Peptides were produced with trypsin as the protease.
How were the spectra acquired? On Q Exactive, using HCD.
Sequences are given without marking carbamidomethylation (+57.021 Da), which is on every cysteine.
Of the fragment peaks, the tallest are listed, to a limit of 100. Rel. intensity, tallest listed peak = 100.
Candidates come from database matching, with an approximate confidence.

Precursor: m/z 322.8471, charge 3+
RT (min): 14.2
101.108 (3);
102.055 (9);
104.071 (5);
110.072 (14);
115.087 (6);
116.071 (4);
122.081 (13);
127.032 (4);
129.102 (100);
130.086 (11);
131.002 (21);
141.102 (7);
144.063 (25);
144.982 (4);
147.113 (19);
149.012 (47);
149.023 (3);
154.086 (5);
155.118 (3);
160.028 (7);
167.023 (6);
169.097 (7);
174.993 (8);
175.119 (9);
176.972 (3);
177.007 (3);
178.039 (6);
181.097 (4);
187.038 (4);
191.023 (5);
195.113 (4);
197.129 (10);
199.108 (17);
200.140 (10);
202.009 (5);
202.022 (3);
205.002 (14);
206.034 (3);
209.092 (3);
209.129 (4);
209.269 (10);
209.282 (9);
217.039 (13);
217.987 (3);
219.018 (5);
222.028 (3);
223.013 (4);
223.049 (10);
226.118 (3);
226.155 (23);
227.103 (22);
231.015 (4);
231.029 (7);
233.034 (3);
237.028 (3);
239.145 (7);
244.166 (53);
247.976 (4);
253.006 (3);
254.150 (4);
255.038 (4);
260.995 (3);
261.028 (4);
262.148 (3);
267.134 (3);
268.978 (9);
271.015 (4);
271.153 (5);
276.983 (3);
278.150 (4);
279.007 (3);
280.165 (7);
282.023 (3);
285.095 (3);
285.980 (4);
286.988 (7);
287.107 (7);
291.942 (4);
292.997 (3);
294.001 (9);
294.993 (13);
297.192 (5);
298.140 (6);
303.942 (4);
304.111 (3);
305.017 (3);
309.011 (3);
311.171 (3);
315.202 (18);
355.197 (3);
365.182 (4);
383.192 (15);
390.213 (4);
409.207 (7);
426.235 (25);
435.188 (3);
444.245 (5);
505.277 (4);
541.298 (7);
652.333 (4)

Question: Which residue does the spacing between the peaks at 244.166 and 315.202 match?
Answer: Gap of 71.036 observed, consistent with residue mass 71.037 for alanine (A).

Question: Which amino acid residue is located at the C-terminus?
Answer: Lysine (K)

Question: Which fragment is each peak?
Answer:
147.11  y1
244.17  y2
315.20  y3
444.25  y4
541.30  y5
271.15  y5++
200.14  b2
297.19  b3
426.24  b4
262.15  b5++
652.33  b6
129.10  y1-H2O
130.09  y1-NH3
226.16  y2-H2O
280.17  b3-NH3
409.21  b4-NH3
505.28  b5-H2O
298.14  internal-PEA
355.20  internal-KPE
101.11  immonium K
102.06  immonium E

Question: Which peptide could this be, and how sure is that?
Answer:
  AKPEPEAPK (confidence 99%)

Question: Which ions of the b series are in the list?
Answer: b2, b3, b4, b5 and b6.

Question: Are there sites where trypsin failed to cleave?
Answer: No missed cleavages.